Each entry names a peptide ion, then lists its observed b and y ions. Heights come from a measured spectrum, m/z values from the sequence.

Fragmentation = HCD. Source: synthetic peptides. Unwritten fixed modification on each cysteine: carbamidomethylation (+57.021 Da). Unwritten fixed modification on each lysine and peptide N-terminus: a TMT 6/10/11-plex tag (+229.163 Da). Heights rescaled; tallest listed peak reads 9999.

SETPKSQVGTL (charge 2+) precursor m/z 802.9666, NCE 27
	233.150	200 "y2"
	290.171	100 "y3"
	317.202	1300 "b1"
	389.239	200 "y4"
	446.245	3100 "b2"
	501.305	1300 "b5²⁺"
	544.821	800 "b6²⁺"
	547.292	2800 "b3"
	608.851	4599 "b7²⁺"
	644.869	800 "y10²⁺"
	658.385	9999 "b8²⁺"
	686.895	3501 "b9²⁺"
	737.419	7201 "b10²⁺"
	1001.603	200 "b5"
	1058.641	1400 "y8"
	1159.688	900 "y9"
	1288.731	400 "y10"

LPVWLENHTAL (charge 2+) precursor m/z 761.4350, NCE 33
	203.139	200 "y2"
	304.187	200 "y3"
	343.254	8398 "b1"
	440.307	200 "b2"
	441.246	1700 "y4"
	539.375	2300 "b3"
	555.289	1100 "y5"
	609.845	7001 "b8²⁺"
	660.369	9999 "b9²⁺"
	684.331	400 "y6"
	695.888	4199 "b10²⁺"
	725.455	3300 "b4"
	797.415	300 "y7"
	838.539	2500 "b5"
	967.581	3798 "b6"
	983.495	400 "y8"
	1081.624	6201 "b7"
	1179.616	1200 "y10"
	1218.683	300 "b8"

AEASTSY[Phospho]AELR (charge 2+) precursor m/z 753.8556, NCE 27
	175.119	4699 "y1"
	288.203	9999 "y2"
	301.207	1899 "b1"
	417.246	400 "y3"
	430.250	3401 "b2"
	501.287	2500 "b3"
	588.319	1100 "b4"
	689.367	700 "b5"
	919.392	900 "y7"
	1006.424	1200 "y8"
	1019.428	500 "b7"
	1077.461	1800 "y9"
	1090.466	700 "b8"
	1206.504	800 "y10"
	1219.508	4299 "b9"
	1332.592	1899 "b10"

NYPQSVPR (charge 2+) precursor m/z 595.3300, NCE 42
	175.119	2800 "y1"
	272.172	5200 "y2"
	344.213	8100 "b1"
	371.240	700 "y3"
	458.272	900 "y4"
	507.276	9999 "b2"
	604.329	500 "b3"
	683.383	5400 "y6"
	732.388	3000 "b4"
	819.420	4499 "b5"
	846.447	1700 "y7"
	918.488	1200 "b6"

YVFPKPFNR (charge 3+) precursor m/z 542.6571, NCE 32
	175.119	2900 "y1"
	289.162	100 "y2"
	393.234	1500 "b1"
	492.302	1600 "b2"
	494.301	1899 "y6²⁺"
	533.283	1500 "y4"
	547.344	9999 "b5²⁺"
	567.835	2099 "y7²⁺"
	617.369	2500 "y8²⁺"
	639.370	1500 "b3"
	669.405	1500 "b7²⁺"
	726.426	3999 "b8²⁺"
	736.423	7997 "b4"
	890.541	100 "y5"
	987.594	1300 "y6"
	1134.662	400 "y7"
	1233.731	200 "y8"

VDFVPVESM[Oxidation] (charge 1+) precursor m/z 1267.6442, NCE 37
	166.053	200 "y1"
	253.085	200 "y2"
	329.239	800 "b1"
	444.266	9999 "b2"
	578.249	200 "y5"
	591.334	7597 "b3"
	690.402	3300 "b4"
	787.455	400 "b5"
	886.524	400 "b6"
	1015.566	200 "b7"

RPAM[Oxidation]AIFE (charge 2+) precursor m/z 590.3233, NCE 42
	148.060	4558 "y1"
	295.129	9999 "y2"
	351.202	4682 "b4²⁺"
	386.271	3796 "b1"
	386.720	5190 "b5²⁺"
	443.263	1645 "b6²⁺"
	516.797	380 "b7²⁺"
	554.361	506 "b3"
	701.397	633 "b4"
	772.434	1772 "b5"
	794.375	380 "y7"
	885.518	380 "b6"

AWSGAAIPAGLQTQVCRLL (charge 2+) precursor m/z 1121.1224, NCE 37
	301.207	6601 "b1"
	401.287	400 "y3"
	487.287	2800 "b2"
	561.318	400 "y4"
	574.319	1899 "b3"
	631.340	1800 "b4"
	660.386	200 "y5"
	678.377	300 "y12²⁺"
	702.377	4699 "b5"
	773.414	9999 "b6"
	788.445	400 "y6"
	886.498	7099 "b7"
	889.492	400 "y7"
	999.033	400 "b17²⁺"
	1017.551	600 "y8"
	1054.588	400 "b9"
	1055.575	400 "b18²⁺"
	1111.610	400 "b10"
	1130.635	200 "y9"
	1187.656	500 "y10"
	1224.694	300 "b11"
	1355.746	4599 "y12"
	1468.830	600 "y13"
	1539.868	600 "y14"
	1667.926	400 "y16"
	1754.958	300 "y17"

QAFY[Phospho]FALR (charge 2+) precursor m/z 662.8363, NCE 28
	175.119	9999 "y1"
	288.203	2300 "y2"
	358.229	6498 "b1"
	359.240	1700 "y3"
	429.266	2199 "b2"
	484.225	600 "y7²⁺"
	506.309	600 "y4"
	576.334	900 "b3"
	749.338	500 "y5"
	819.364	1500 "b4"
	896.407	1000 "y6"
	966.432	1100 "b5"
	967.444	3501 "y7"
	1037.469	2500 "b6"
	1150.554	2700 "b7"

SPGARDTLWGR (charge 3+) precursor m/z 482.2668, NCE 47
	175.119	9999 "y1"
	232.140	4399 "y2"
	317.202	9701 "b1"
	349.711	1000 "b5²⁺"
	407.224	3501 "b6²⁺"
	418.220	6201 "y3"
	457.748	1800 "b7²⁺"
	471.276	8900 "b3"
	516.273	300 "y9²⁺"
	531.304	3000 "y4"
	542.314	3501 "b4"
	564.799	1800 "y10²⁺"
	607.330	400 "b9²⁺"
	632.352	5097 "y5"
	747.378	2099 "y6"

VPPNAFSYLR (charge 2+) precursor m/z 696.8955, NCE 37
	175.119	1300 "y1"
	288.203	200 "y2"
	329.239	4899 "b1"
	426.291	200 "b2"
	451.266	200 "y3"
	484.253	700 "y8²⁺"
	532.780	2199 "y9²⁺"
	538.298	400 "y4"
	637.387	300 "b4"
	685.367	400 "y5"
	708.424	500 "b5"
	756.404	600 "y6"
	855.493	100 "b6"
	870.447	700 "y7"
	942.525	300 "b7"
	967.500	1600 "y8"
	1064.552	9999 "y9"
	1105.588	200 "b8"
	1218.672	200 "b9"

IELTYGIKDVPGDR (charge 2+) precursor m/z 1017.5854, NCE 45
	175.119	7597 "y1"
	290.146	600 "y2"
	343.254	4299 "b1"
	444.220	6000 "y4"
	472.297	8598 "b2"
	543.289	9999 "y5"
	585.381	2400 "b3"
	658.315	300 "y6"
	686.429	2099 "b4"
	746.445	600 "b9²⁺"
	849.492	600 "b5"
	906.513	1600 "b6"
	1019.597	400 "b7"
	1185.679	300 "y9"